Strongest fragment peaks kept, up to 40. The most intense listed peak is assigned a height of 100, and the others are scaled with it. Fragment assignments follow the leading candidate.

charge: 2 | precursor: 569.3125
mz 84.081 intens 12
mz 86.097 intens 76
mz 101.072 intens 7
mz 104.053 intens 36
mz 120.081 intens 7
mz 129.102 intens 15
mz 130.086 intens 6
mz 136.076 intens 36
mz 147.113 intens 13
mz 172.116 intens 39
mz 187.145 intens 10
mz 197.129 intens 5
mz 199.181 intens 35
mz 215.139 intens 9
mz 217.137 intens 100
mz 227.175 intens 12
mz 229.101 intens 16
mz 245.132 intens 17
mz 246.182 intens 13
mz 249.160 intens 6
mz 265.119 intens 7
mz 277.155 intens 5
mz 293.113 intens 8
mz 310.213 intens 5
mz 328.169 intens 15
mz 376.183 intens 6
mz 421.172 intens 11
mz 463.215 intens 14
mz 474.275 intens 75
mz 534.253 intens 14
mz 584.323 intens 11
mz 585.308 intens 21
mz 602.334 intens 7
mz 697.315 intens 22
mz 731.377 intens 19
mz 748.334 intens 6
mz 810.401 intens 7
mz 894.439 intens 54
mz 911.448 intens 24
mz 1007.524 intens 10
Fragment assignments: 84.081: imm. K-17; 86.097: imm. L/I; 129.102: y1-18; 130.086: y1-17; 136.076: imm. Y; 147.113: y1; 199.181: a2; 227.175: b2; 310.213: b3-18; 376.183: y3; 463.215: y4; 534.253: y5; 697.315: y6; 810.401: y7; 911.448: y8
Likeliest peptide: IITLYASNDK - 0.99
PTMs: none; Molecular formula: C51H84N12O17; Calculated monoisotopic mass: 1136.6077 Da; Mass error: +2.4 ppm; Explained intensity: 37%; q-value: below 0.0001; Residues whose order the peaks leave open: N8-D9
Further peaks fit a co-eluting peptide: MLYEQPMVK [z=2] - 245.132: b2; 246.182: y2; 474.275: y4; 602.334: y5; 731.377: y6; 894.439: y7; 1007.524: y8

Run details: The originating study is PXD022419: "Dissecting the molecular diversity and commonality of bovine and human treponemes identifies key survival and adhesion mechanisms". The sample: organism: Treponema phagedenis; material: cell pellet. The peptides come from proteins digested with trypsin. The peptides were measured on Q Exactive.